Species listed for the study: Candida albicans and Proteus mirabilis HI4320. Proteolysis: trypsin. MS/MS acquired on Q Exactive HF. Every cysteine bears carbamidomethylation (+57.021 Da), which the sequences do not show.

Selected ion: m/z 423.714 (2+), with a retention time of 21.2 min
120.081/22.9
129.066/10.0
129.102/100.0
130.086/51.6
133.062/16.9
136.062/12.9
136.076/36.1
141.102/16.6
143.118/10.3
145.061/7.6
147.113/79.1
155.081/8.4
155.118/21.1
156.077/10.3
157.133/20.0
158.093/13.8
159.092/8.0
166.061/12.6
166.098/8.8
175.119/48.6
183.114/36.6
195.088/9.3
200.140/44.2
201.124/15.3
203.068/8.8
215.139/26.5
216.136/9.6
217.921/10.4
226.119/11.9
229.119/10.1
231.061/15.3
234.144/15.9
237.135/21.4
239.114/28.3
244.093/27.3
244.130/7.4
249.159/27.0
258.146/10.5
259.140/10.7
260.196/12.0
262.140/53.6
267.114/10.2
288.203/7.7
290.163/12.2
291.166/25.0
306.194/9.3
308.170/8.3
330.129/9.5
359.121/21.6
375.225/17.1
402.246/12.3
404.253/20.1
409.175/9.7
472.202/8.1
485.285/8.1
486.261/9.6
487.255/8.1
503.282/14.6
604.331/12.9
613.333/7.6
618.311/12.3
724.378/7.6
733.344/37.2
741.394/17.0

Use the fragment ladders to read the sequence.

The precursor sits at m/z 423.714 with charge 2+, so the neutral mass is 845.413 Da.

y series (read from the C-terminus; start 19.018, water plus a proton):
y1 147.113: +128.095 = K
y2 262.140: +115.027 = D
y3 375.225: +113.085 = L/I
y4 503.282: +128.057 = Q
y5 618.311: +115.029 = D
y6 733.344: +115.033 = D
From the end of the y ladder to the whole peptide (MH+): 113.08 = L/I

b series, read from the N-terminus, starting from a proton (1.007):
b2 229.119: +228.112 = a mass that would fit D + L/I, or E + V, or M + P
b4 472.202: +243.083 = a mass that would fit D + Q, or E + N, or G + W
Interval from the last b ion to the full peptide (MH+ less H2O): 356.21 = an unread stretch

The spectrum is assigned to LDDQLDK, calculated mass 845.413 Da. Telling L from I takes more than these masses.

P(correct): 0.98
Labelled peaks:
ion	m/z
y1-H2O	129.102
y1-NH3	130.086
y1	147.113
a2	201.124
b2	229.119
y2-H2O	244.130
y2	262.140
int DDQ	359.121
y3	375.225
b4	472.202
y4-NH3	486.261
y4	503.282
y5	618.311
y6	733.344